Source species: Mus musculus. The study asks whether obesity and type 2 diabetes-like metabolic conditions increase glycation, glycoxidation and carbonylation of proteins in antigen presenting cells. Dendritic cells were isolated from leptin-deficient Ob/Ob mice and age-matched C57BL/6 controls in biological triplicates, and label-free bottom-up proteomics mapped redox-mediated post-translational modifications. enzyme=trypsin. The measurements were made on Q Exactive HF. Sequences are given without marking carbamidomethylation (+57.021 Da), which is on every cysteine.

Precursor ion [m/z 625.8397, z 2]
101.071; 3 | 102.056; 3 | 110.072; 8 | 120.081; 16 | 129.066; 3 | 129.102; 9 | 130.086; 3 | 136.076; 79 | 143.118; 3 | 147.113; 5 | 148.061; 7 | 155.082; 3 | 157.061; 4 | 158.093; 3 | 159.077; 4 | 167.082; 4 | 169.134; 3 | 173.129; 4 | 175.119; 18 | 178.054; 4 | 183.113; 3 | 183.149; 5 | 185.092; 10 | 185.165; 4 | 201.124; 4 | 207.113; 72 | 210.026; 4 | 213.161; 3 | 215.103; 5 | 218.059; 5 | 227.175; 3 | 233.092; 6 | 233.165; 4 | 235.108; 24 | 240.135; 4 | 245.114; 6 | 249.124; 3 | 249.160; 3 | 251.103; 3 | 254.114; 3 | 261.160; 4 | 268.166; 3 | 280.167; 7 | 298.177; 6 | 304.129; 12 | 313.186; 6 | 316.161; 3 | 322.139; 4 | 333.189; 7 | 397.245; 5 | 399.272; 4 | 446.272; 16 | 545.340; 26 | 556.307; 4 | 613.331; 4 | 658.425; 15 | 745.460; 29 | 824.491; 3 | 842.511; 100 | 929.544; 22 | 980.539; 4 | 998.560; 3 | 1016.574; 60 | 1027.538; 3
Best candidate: AYSSPSIVLSAR
Assignment confidence: firm
Modified residues: none; Calculated mass: 1249.6667 Da; Precursor mass error: -1.4 ppm; Intensity explained: 79%; Protein's organism: Mus musculus; Cleavage: one end was not made by the enzyme; Stretches of unproven order: A1-Y2, S10-A11
What each peak is:
m/z 842.511: y8
m/z 136.076: imm(Y)
m/z 207.113: a2
m/z 1016.574: y10
m/z 745.460: y7
m/z 545.340: y5
m/z 235.108: b2
m/z 929.544: y9
m/z 175.119: y1
m/z 446.272: y4
m/z 658.425: y6
m/z 304.129: b3-H2O
m/z 185.092: int SP
m/z 280.167: int PSI-H2O
m/z 333.189: y3
m/z 298.177: int PSI
m/z 233.092: int YS-H2O
m/z 397.245: int PSIV
m/z 159.077: int SA
m/z 322.139: b3
m/z 173.129: int SI-CO
m/z 201.124: int SI
m/z 167.082: int SP-H2O
m/z 185.165: int IV-CO
m/z 183.113: int SI-H2O
m/z 158.093: y1-NH3
m/z 316.161: y3-NH3
m/z 998.560: y10-H2O
m/z 213.161: int IV
m/z 251.103: int YS